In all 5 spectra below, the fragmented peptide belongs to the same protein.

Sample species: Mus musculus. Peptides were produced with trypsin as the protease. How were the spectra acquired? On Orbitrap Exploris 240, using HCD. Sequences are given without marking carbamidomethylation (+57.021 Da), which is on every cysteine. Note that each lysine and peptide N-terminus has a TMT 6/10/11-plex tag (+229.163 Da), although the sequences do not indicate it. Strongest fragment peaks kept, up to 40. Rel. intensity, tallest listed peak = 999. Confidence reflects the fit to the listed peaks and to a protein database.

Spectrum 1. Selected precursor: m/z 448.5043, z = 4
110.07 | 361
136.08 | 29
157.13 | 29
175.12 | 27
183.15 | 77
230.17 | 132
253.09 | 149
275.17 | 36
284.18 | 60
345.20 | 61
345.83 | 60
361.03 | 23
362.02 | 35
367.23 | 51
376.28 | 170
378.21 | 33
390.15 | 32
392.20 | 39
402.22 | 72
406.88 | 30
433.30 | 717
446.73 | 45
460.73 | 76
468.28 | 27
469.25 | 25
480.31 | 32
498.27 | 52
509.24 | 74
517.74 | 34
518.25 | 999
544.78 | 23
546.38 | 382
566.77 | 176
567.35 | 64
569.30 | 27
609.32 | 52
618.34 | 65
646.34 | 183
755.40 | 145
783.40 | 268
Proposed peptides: {"DGPFHHDPILGK": 0.99}
Peak labels: 376.28 is y1; 433.30 is y2; 546.38 is y3; 345.20 is b1; 402.22 is b2; 646.34 is b4; 783.40 is b5; 392.20 is b5++; 460.73 is b6++; 518.25 is b7++; 345.83 is b7+++; 566.77 is b8++; 509.24 is b7-H2O++; 618.34 is a4; 755.40 is a5; 253.09 is internal-HD; 390.15 is internal-HHD; 110.07 is imm(H); 230.17 is cleaved tag

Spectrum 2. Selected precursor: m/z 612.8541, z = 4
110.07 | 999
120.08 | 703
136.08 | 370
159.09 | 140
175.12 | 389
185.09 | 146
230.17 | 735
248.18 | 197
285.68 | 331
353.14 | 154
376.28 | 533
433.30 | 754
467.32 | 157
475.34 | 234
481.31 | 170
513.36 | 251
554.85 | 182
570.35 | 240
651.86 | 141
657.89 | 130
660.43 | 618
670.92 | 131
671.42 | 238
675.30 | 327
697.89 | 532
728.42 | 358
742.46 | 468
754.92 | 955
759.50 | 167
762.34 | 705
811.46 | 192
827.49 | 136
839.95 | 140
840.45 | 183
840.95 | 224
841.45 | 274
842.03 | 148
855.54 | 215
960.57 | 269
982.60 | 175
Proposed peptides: {"FKNIFGNDNIVGTHGK": 0.99}
Peak labels: 376.28 is y1; 433.30 is y2; 570.35 is y3; 285.68 is y3++; 728.42 is y5; 827.49 is y6; 481.31 is b4++; 554.85 is b5++; 697.89 is b8++; 754.92 is b9++; 811.46 is b10++; 110.07 is imm(H); 120.08 is imm(F); 230.17 is cleaved tag

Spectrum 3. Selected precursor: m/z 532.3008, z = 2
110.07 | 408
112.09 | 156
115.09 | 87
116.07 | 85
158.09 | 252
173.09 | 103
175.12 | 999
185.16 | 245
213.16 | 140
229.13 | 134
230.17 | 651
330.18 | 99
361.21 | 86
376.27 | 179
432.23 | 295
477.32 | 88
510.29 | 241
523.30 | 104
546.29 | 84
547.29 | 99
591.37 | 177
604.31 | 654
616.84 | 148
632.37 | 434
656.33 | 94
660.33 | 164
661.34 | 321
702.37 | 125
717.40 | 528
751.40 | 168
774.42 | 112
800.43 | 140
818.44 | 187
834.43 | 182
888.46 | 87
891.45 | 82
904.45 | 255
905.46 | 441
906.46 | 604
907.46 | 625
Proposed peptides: {"SDTALTAR": 0.99}
Peak labels: 175.12 is y1; 632.37 is y6; 432.23 is b2; 604.31 is b4; 717.40 is b5; 818.44 is b6; 158.09 is y1-NH3; 229.13 is y2-NH3; 330.18 is y3-NH3; 800.43 is b6-H2O; 523.30 is prec-H2O++; 112.09 is imm(R-NH3); 230.17 is cleaved tag

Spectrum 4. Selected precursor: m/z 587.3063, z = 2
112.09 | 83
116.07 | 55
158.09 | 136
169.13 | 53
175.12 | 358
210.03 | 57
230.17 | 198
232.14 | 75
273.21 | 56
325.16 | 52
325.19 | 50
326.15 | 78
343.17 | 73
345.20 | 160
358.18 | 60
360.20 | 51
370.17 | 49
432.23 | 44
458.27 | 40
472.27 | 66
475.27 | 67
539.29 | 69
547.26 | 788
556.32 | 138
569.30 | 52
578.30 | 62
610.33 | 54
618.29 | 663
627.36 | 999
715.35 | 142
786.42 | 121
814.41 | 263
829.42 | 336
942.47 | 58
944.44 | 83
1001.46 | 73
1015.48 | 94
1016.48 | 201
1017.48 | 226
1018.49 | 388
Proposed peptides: {"DSDAPVQGR": 0.99}
Peak labels: 175.12 is y1; 232.14 is y2; 360.20 is y3; 556.32 is y5; 627.36 is y6; 829.42 is y8; 345.20 is b1; 432.23 is b2; 547.26 is b3; 618.29 is b4; 715.35 is b5; 814.41 is b6; 942.47 is b7; 158.09 is y1-NH3; 343.17 is y3-NH3; 539.29 is y5-NH3; 610.33 is y6-NH3; 786.42 is a6; 578.30 is prec-H2O++; 325.19 is internal-PVQ; 112.09 is imm(R-NH3); 230.17 is cleaved tag

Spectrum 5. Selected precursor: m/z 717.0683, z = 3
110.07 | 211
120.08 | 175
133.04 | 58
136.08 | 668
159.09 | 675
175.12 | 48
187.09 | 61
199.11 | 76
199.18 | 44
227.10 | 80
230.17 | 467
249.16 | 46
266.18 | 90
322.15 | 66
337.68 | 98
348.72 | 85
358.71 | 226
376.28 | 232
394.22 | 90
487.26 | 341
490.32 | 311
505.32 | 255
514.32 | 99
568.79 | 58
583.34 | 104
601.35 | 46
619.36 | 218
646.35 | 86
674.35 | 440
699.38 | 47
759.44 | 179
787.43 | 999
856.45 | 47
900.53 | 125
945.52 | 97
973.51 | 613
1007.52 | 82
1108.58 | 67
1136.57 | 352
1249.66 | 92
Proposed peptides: {"GLNCIWYIIAPENK": 0.99}
Peak labels: 376.28 is y1; 490.32 is y2; 619.36 is y3; 358.71 is y4++; 900.53 is y6; 514.32 is b3; 674.35 is b4; 787.43 is b5; 973.51 is b6; 1136.57 is b7; 1249.66 is b8; 601.35 is y3-H2O; 699.38 is y4-NH3; 646.35 is a4; 759.44 is a5; 945.52 is a6; 1108.58 is a7; 199.11 is internal-PE-CO; 227.10 is internal-PE; 133.04 is imm(C(cam)); 136.08 is imm(Y); 159.09 is imm(W); 230.17 is cleaved tag

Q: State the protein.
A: Cubilin (Cubn, Q9JLB4).